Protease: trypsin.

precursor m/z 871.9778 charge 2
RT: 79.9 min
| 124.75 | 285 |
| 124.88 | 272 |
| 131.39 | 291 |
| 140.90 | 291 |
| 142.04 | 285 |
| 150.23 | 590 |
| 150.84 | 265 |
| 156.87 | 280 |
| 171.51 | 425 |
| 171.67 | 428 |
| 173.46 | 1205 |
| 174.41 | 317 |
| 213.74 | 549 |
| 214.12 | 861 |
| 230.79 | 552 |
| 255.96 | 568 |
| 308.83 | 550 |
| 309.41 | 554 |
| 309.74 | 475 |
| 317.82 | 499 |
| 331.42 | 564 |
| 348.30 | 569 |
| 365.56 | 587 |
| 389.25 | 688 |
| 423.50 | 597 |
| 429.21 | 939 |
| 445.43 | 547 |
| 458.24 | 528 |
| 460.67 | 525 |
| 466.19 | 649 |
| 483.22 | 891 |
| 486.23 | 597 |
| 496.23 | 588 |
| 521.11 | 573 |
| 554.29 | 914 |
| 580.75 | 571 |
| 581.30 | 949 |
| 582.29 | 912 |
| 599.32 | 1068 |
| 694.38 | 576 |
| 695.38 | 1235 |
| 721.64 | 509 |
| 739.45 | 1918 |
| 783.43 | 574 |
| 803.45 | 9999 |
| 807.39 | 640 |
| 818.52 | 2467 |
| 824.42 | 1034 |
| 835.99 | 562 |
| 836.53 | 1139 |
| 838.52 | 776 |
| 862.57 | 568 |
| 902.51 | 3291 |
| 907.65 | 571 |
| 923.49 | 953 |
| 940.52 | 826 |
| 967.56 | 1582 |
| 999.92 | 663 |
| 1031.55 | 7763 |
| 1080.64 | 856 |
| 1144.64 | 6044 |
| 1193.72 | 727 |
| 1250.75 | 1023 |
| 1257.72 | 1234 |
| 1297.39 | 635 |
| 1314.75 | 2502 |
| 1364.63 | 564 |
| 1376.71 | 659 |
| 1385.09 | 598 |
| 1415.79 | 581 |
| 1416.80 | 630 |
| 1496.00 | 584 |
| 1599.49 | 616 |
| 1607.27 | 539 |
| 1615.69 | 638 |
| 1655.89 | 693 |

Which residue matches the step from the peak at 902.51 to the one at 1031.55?
Observed difference: 129.04. Matching residue: glutamate (E). Residue mass: 129.04.

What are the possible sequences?
  VNNTGLIEVPM(ox)GITLR	near certain, 99%

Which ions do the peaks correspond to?
803.45 -> y7; 1031.55 -> y9; 1144.64 -> y10; 902.51 -> y8; 1314.75 -> y12; 739.45 -> y7-CH4SO; 967.56 -> y9-CH4SO; 695.38 -> b7-NH3; 1257.72 -> y11; 599.32 -> b6; 824.42 -> b8-NH3; 1250.75 -> y12-CH4SO; 923.49 -> b9-NH3; 581.30 -> b6-H2O; 429.21 -> b4; 582.29 -> b6-NH3; 214.12 -> b2; 1080.64 -> y10-CH4SO; 940.52 -> b9; 838.52 -> y8-CH4SO; 1193.72 -> y11-CH4SO; 389.25 -> y3; 1416.80 -> y13 isotope; 486.23 -> b5; 1415.79 -> y13; 458.24 -> a5

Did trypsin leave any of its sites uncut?
There are none.

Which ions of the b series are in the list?
b2, b4, b5, b6 and b9.